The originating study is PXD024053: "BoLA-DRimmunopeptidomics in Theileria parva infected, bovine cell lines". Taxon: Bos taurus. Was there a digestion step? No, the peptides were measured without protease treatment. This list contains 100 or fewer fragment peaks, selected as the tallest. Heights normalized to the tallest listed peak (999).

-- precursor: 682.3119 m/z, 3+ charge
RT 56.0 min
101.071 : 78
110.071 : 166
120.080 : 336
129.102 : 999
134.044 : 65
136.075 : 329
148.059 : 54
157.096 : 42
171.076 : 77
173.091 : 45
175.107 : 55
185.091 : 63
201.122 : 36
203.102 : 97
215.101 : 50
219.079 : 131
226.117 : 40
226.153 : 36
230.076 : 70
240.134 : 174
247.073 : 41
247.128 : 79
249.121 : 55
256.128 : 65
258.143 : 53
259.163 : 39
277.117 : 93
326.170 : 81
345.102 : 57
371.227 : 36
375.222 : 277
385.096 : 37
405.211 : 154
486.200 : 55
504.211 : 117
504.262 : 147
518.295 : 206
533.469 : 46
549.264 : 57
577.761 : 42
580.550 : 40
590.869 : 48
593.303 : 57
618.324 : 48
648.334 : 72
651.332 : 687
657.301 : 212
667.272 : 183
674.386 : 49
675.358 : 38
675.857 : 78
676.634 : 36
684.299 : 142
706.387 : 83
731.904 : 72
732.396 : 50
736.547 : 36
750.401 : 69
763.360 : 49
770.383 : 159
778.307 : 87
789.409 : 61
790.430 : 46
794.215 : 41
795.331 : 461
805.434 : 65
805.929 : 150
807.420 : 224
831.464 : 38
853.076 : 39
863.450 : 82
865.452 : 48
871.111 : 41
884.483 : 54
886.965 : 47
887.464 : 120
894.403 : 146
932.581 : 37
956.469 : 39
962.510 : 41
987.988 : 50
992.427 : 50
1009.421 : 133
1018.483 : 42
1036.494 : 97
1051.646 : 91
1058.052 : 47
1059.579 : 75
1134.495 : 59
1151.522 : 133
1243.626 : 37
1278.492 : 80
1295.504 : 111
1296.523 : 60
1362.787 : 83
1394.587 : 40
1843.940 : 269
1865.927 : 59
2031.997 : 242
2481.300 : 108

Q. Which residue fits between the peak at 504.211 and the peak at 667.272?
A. The interval measures 163.061 and matches tyrosine (Y), residue mass 163.063.

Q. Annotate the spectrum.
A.
134.044 → y(1) +D
247.128 → y(2) +L
375.222 → y(3) +K
504.262 → y(4) +E
651.332 → y(5) +F
326.170 → y(5) 2+
750.401 → y(6) +V
807.420 → y(7) +G
1036.494 → y(9) +ND
1151.522 → y(10) +D
247.073 → b(2) +DM
504.211 → b(4) +KE
667.272 → b(5) +Y
795.331 → b(6) +Q
894.403 → b(7) +V
1009.421 → b(8) +D
1295.504 → b(11) +NDG
1394.587 → b(12) +V
732.396 → y(6)-H2O
789.409 → y(7)-H2O
1018.483 → y(9)-H2O
1134.495 → y(10)-NH3
486.200 → b(4)-H2O
778.307 → b(6)-NH3
1278.492 → b(11)-NH3
219.079 → a(2)
676.634 → prec-NH3 3+
129.102 → internal-GV-CO
157.096 → internal-GV
215.101 → internal-VD
230.076 → internal-DN
240.134 → internal-KE-H2O
249.121 → internal-FE-CO
258.143 → internal-KE
277.117 → internal-FE
345.102 → internal-DND
371.227 → internal-EKL
405.211 → internal-FEK
518.295 → internal-FEKL
549.264 → internal-KEYQ
101.071 → Imm-Q
120.080 → Imm-F
136.075 → Imm-Y

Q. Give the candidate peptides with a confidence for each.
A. DMKEYQVDNDGVFEKLD - very strong

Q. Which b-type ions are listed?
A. b2, b4, b5, b6, b7, b8, b11 and b12.

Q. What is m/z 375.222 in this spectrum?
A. You are looking at y(3) at m/z 375.222, which corresponds to the last 3 residues (KLD), charge 1+.

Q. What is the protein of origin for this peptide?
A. Cell cycle progression 1 (CCPG1, A0ABI0NTR9), residues 745 to 761.